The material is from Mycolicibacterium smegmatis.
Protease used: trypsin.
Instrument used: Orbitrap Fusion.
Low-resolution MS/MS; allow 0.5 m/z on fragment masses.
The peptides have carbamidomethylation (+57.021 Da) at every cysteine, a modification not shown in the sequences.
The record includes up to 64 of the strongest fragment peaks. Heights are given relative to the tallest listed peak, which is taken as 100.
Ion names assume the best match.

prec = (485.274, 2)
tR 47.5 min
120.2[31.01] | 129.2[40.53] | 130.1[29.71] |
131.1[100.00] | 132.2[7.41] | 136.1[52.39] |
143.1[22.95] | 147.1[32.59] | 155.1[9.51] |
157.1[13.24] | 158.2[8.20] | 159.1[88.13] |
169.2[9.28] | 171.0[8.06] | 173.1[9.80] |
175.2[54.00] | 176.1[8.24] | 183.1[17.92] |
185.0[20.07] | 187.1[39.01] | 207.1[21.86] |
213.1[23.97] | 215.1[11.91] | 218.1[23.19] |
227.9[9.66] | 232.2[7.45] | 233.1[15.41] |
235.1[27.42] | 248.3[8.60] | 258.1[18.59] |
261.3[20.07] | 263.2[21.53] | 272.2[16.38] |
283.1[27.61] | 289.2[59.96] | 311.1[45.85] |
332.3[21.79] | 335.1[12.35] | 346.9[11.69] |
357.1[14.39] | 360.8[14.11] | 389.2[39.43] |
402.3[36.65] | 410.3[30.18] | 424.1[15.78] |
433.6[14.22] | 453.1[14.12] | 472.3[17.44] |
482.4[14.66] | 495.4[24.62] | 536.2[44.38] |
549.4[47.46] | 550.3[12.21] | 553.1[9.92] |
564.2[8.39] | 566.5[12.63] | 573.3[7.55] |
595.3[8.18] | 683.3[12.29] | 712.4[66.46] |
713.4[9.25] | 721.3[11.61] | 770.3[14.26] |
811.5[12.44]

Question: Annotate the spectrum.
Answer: y1 +K (147.1), y2 +A (218.1), y3 +A (289.2), y4 +I (402.3), y5 +F (549.4), y6 +Y (712.4), y7 +V (811.5), b2 +SA (159.1), b3 +V (258.1), y1-H2O (129.2), y3-NH3 (272.2), a2 (131.1), immonium F (120.2), immonium Y (136.1), y6 isotope (713.4)

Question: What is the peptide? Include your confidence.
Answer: SAVYFIAAK
How sure: 0.99

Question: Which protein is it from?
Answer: DNA 3'-5' helicase (MSMEI_5776, I7GFW3), residues 50 to 58.

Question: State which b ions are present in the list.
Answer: b2 and b3.

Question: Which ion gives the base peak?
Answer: The identity of the m/z 131.1 peak is a2: the first 2 residues (SA), charge 1+, minus CO.